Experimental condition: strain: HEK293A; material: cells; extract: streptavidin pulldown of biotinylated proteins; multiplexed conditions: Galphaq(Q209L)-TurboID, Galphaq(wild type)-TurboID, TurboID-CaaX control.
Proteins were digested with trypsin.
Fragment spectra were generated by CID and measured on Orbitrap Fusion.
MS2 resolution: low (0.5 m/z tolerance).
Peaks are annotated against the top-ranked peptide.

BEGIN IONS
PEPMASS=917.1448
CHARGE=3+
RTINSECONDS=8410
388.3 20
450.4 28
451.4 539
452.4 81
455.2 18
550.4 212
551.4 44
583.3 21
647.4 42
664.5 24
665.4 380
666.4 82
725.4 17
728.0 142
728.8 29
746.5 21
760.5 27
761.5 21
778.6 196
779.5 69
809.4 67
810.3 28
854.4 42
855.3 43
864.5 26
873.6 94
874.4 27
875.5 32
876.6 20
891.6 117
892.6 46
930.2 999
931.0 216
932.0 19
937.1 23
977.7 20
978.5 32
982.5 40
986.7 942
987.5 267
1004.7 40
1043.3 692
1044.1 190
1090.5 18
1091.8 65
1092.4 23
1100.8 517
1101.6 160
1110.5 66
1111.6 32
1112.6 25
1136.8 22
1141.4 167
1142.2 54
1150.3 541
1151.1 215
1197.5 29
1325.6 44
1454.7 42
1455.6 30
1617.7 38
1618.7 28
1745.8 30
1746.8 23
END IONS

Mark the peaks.
- y1, 451.4
- y1+i, 452.4
- y2, 550.4
- y2+i, 551.4
- y3-H2O, 647.4
- y3, 665.4
- y3+i, 666.4
- b3, 725.4
- b9^2, 728.0
- y4-H2O, 760.5
- y4, 778.6
- y4+i, 779.5
- b10^2, 809.4
- b4, 854.4
- b11-H2O^2, 864.5
- b11^2 or y5-H2O, 873.6
- y12-H2O^2, 875.5
- y5, 891.6
- y5+i, 892.6
- b12^2, 930.2
- b5, 982.5
- b13^2, 986.7
- y6, 1004.7
- b14^2, 1043.3
- b6-H2O, 1092.4
- b15^2, 1100.8
- b6, 1110.5
- b6+i, 1111.6
- b16-H2O^2, 1141.4
- b16^2, 1150.3
- b7, 1197.5
- b8, 1325.6
- b9, 1454.7
- b9+i, 1455.6
- b10, 1617.7
- b10+i, 1618.7
- b11, 1745.8
- b11+i, 1746.8

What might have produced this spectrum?
(tmtpro)-C(cam)EMEQQSQEYQILLDVK(tmtpro)
Conf.: 99%
Competing matches: none

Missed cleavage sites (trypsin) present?
None present.

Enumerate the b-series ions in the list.
b3, b4, b5, b6, b7, b8, b9, b10, b11, b12, b13, b14, b15 and b16.

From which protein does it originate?
Keratin, type I cytoskeletal 16 (KRT16, P08779), residues 391 to 407.